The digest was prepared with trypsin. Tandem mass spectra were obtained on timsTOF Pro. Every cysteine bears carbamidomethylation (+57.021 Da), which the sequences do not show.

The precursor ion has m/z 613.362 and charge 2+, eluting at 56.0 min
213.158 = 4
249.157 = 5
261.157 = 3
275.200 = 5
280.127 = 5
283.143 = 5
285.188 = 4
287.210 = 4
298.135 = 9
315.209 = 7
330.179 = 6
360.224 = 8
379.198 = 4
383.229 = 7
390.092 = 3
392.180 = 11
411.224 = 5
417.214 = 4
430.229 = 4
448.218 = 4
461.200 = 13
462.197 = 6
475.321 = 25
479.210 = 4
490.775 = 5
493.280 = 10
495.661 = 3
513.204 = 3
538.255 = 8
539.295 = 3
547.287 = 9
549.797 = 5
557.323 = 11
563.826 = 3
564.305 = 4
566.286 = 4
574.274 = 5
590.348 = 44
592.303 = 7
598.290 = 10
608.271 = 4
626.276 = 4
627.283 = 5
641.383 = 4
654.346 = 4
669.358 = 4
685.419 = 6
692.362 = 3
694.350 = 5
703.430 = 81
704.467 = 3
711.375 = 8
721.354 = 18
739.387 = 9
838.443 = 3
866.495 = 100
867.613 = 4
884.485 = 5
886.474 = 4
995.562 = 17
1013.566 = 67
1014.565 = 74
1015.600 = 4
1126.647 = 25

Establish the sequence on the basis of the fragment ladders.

A precursor at m/z 613.362 with charge 2+ means a neutral mass of 1224.709 Da.

Stepping through the y ions from the C-terminus, beginning from water plus a proton (19.018):
y ion 475.321: +456.303 = a gap, not read here
y ion 590.348: +115.027 = D
y ion 703.430: +113.082 = L/I
y ion 866.495: +163.065 = Y
y ion 1013.566: +147.071 = F
y ion 1126.647: +113.081 = L/I
Difference between MH+ and the last y ion: 99.07 = V

b fragments, read from the N-terminus, starting with one proton (1.007):
b2 213.158: +212.151 = a gap that fits L/I + V (order open)
b3 360.224: +147.066 = F

Putting the steps together: VLFYLD{456.303}. This is not a full sequence. Read L as L or I.

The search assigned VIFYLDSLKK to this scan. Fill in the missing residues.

456.303: SLKK, 456.306 by calculation
Calculated mass 1224.712 Da; observed 1224.709 Da.

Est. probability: 0.99
Marked peaks:
213.158  b2
261.157  internal IF
360.224  b3
392.180  internal YLD
475.321  y4
479.210  internal YLDS
563.826  y9++
590.348  y5
685.419  y6-H2O
703.430  y6
866.495  y7
995.562  y8-H2O
1013.566  y8
1014.565  y8 isotope
1126.647  y9